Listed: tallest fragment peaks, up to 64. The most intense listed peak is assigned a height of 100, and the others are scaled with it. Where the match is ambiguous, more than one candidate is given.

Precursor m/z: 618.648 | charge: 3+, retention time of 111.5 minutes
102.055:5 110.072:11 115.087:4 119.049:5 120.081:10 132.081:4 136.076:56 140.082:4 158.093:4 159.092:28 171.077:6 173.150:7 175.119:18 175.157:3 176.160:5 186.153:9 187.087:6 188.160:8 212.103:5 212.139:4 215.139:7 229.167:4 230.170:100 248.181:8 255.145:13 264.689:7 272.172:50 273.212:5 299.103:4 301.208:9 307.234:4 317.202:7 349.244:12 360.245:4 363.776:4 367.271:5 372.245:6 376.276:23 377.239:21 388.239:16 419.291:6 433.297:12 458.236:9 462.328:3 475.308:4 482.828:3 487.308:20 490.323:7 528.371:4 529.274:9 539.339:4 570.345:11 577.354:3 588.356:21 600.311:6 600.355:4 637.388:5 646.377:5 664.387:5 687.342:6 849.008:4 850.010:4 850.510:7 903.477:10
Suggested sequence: [+229.1629]-SAVTWEYTSAAGEPR
Conf.: confident
PTMs: a TMT 6/10/11-plex tag on the N-terminus
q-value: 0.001
Measured neutral mass: 1852.922 Da
Labelled peaks:
102.055 5 E immonium
110.072 11 ?
115.087 4 ?
119.049 5 ?
120.081 10 ?
132.081 4 ?
136.076 56 Y immonium
140.082 4 ?
158.093 4 y1-NH3
159.092 28 W immonium
171.077 6 ?
173.150 7 ?
175.119 18 y1
175.157 3 ?
176.160 5 ?
186.153 9 ?
187.087 6 ?
188.160 8 ?
212.103 5 ?
212.139 4 ?
215.139 7 ?
229.167 4 ?
230.170 100 intact tag
248.181 8 ?
255.145 13 y2-NH3
264.689 7 ?
272.172 50 y2
273.212 5 ?
299.103 4 ?
301.208 9 ?
307.234 4 ?
317.202 7 b1
349.244 12 ?
360.245 4 a2
363.776 4 ?
367.271 5 ?
372.245 6 ?
376.276 23 ?
377.239 21 ?
388.239 16 b2
419.291 6 ?
433.297 12 ?
458.236 9 y4
462.328 3 ?
475.308 4 ?
482.828 3 ?
487.308 20 b3
490.323 7 ?
528.371 4 ?
529.274 9 y5
539.339 4 ?
570.345 11 b4-H2O
577.354 3 ?
588.356 21 b4
600.311 6 y6
600.355 4 ?
637.388 5 ?
646.377 5 ?
664.387 5 ?
687.342 6 y7
849.008 4 ?
850.010 4 ?
850.510 7 ?
903.477 10 b6

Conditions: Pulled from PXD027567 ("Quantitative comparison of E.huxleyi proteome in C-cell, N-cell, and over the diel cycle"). Source organism: Emiliania huxleyi. Enzyme used for proteolysis: trypsin. MS2 spectra: HCD, acquired on Q Exactive HF.